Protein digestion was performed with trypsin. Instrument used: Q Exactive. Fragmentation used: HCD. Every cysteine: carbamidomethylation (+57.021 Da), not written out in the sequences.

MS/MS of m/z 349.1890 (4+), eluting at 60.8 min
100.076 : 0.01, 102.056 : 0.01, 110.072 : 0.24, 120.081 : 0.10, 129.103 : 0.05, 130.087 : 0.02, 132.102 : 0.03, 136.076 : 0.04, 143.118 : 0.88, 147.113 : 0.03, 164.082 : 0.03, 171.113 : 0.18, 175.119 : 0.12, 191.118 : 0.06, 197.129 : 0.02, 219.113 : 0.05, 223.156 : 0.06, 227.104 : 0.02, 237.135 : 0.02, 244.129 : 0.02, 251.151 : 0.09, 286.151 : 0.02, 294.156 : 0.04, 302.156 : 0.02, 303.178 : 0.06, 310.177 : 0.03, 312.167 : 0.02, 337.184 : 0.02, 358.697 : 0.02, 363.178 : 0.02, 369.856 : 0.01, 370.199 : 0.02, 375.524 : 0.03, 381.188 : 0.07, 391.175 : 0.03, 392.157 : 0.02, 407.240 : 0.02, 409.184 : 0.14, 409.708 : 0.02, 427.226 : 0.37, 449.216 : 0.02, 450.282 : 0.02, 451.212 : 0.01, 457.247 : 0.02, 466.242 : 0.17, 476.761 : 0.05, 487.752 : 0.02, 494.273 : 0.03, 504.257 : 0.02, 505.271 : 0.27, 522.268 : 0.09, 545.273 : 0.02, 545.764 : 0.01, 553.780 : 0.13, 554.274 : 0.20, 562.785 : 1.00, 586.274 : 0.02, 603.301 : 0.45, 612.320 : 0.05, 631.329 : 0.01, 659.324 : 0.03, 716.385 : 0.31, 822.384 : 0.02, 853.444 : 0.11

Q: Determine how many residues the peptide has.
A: 12 residues in total.

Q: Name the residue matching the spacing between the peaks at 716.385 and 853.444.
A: They sit 137.059 apart, and that matches histidine (H) (residue mass 137.059).

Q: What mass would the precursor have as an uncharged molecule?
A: The value is 1392.727 Da, the product of (m/z − 1.00728) and 4.

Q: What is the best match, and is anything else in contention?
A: VAVN[Deamidated]GVHLHYQR (very high, 99%)

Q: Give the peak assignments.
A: 110.072 = H immonium | 136.076 = Y immonium | 143.118 = a2 | 171.113 = b2 | 175.119 = y1 | 223.156 = internal-HL-CO | 237.135 = internal-VH | 251.151 = internal-HL | 286.151 = y2-NH3 | 294.156 = internal-GVH | 302.156 = y4++ | 303.178 = y2 | 337.184 = y8+++ | 358.697 = y5++ | 375.524 = y9+++ | 407.240 = internal-GVHL | 409.184 = internal-N[Deamidated]GVH | 427.226 = y6++ | 449.216 = y3-NH3 | 466.242 = y3 | 476.761 = y7++ | 505.271 = y8++ | 554.274 = y9-NH3++ | 562.785 = y9++ | 586.274 = y4-NH3 | 603.301 = y4 | 612.320 = y10++ | 716.385 = y5 | 853.444 = y6

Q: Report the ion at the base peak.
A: The peak at m/z 562.785 belongs to y9++, i.e. the last 9 residues (NGVHLHYQR), charge 2+.

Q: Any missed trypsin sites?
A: None present.

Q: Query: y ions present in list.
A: y1, y2, y3, y4, y5, y6, y7, y8, y9 and y10.

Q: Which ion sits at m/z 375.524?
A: The peak at m/z 375.524 comes from y9+++, that is, the last 9 residues (NGVHLHYQR), charge 3+.